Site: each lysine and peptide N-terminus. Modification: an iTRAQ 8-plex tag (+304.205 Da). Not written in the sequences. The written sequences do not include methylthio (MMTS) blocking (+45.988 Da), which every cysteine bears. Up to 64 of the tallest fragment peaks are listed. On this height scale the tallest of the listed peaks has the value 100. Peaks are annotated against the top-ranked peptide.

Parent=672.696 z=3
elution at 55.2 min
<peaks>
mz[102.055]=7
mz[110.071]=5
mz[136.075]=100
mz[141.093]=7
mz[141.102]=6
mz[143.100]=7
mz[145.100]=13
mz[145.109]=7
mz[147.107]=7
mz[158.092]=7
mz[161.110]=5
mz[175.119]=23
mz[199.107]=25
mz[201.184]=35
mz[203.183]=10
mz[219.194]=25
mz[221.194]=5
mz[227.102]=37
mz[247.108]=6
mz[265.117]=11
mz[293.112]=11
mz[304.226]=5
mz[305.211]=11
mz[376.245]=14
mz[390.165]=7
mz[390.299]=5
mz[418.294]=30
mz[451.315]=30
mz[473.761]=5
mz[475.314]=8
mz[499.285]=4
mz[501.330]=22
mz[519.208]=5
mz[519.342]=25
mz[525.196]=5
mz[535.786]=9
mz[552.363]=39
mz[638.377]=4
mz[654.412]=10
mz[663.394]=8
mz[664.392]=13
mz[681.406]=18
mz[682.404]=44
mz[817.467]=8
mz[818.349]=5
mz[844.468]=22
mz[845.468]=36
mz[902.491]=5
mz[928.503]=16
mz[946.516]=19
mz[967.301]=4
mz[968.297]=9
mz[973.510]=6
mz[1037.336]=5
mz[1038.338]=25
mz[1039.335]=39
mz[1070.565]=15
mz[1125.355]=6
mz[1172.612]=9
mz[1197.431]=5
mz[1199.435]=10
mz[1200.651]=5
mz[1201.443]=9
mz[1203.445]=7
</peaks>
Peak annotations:
  451.315 y1+ +K
  552.363 y2+ +T
  681.406 y3+ +E
  844.468 y4+ +Y
  973.510 y5+ +E
  1070.565 y6+ +P
  535.786 y6++
  418.294 b1+ +L
  519.342 b2+ +T
  682.404 b3+ +Y
  845.468 b4+ +Y
  946.516 b5+ +T
  1172.612 b7+ +PE
  663.394 y3-H2O+
  501.330 b2-H2O+
  664.392 b3-H2O+
  928.503 b5-H2O+
  390.299 a1+
  654.412 a3+
  199.107 int TP
  227.102 int PE
  247.108 int TY-H2O
  265.117 int TY
  293.112 int EY
  390.165 int PEY
  519.208 int PEYE
  102.055 E immonium
  136.075 Y immonium
  305.211 intact tag
Peptide: LTYYTPEYETK
Probability: 0.99
Modifications: only the fixed ones
Theoretical neutral mass: 2015.0713 Da
Share of listed intensity explained: 63%
Precursor neutral mass: 2015.066 Da

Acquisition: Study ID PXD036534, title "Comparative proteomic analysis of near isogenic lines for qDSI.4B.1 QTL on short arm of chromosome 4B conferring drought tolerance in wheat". Sample source (organism): Triticum aestivum. Flag leaf protein extracted in SDS buffer, chloroform/methanol precipitated, trypsin digested, reduced/alkylated (TCEP/MMTS), iTRAQ 8-plex labelled and pooled; high-pH C18 fractionation into 12 fractions; nanoLC C18 on Q Exactive HF, data-dependent MS/MS. Sample details: strain: near-isogenic line pair qDSI.4B.1-8; material: flag leaf; time: 7 days after anthesis; fraction: 8. Digest: trypsin. Measured on Q Exactive HF.